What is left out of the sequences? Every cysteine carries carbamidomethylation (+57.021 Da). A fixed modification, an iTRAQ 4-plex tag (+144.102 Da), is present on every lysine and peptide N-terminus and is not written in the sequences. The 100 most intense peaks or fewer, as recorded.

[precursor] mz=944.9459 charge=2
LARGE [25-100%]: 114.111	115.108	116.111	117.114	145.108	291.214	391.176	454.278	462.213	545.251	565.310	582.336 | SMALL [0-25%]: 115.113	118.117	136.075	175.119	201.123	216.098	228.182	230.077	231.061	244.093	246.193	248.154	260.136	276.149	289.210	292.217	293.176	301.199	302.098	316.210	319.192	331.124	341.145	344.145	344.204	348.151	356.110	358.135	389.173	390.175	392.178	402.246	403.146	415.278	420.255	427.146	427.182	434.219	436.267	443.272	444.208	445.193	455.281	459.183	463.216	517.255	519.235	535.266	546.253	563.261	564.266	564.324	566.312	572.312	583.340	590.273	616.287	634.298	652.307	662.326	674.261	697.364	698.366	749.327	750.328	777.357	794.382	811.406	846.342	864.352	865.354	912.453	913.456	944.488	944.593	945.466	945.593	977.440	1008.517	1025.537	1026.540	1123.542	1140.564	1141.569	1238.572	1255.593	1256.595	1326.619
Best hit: MDATAN[+0.9840]DITNDQYK (prob. 0.99)
Molecular formula: C73[13C]6H125N19[15N]2O30S
Monoisotopic mass: 1887.8764 Da
Cleavages seen: 13 of 13
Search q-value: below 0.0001
Measured neutral mass: 1887.877 Da
Residues the ladder does not order: none
Annotation: 291.214 [y1], 454.278 [y2], 582.336 [y3], 697.364 [y4], 811.406 [y5], 912.453 [y6], 1025.537 [y7], 1140.564 [y8], 1255.593 [y9], 1326.619 [y10], 276.149 [b1], 391.176 [b2], 462.213 [b3], 563.261 [b4], 634.298 [b5], 749.327 [b6], 864.352 [b7], 977.440 [b8], 436.267 [y2-H2O], 564.324 [y3-H2O], 565.310 [y3-NH3], 794.382 [y5-NH3], 1008.517 [y7-NH3], 1123.542 [y8-NH3], 1238.572 [y9-NH3], 545.251 [b4-H2O], 616.287 [b5-H2O], 846.342 [b7-H2O], 248.154 [a1], 434.219 [a3], 535.266 [a4], 216.098 [internal-TN], 230.077 [internal-ND], 231.061 [internal-N[+0.9840]D], 244.093 [internal-DQ], 302.098 [internal-AN[+0.9840]D], 331.124 [internal-TND], 344.145 [internal-N[+0.9840]DI], 358.135 [internal-NDQ], 403.146 [internal-TAN[+0.9840]D], 444.208 [internal-DITN], 445.193 [internal-N[+0.9840]DIT], 459.183 [internal-TNDQ], 136.075 [immonium Y], 145.108 [cleaved tag], 114.111 [reporter ion], 115.108 [reporter ion], 115.113 [reporter ion], 116.111 [reporter ion], 117.114 [reporter ion], 118.117 [reporter ion isotope], 292.217 [y1 isotope], 392.178 [b2 isotope], 455.281 [y2 isotope], 463.216 [b3 isotope], 546.253 [b4-H2O isotope], 564.266 [b4 isotope], 566.312 [y3-NH3 isotope], 583.340 [y3 isotope], 698.366 [y4 isotope], 750.328 [b6 isotope], 865.354 [b7 isotope], 913.456 [y6 isotope], 1026.540 [y7 isotope], 1141.569 [y8 isotope], 1256.595 [y9 isotope]

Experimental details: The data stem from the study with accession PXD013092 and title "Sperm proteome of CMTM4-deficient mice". Sample origin: Mus musculus. Experimental condition: material: sperm; itraq mix: Cmtm4 knockout and wild type. Proteins were cut into peptides with trypsin. Which instrument? Q Exactive.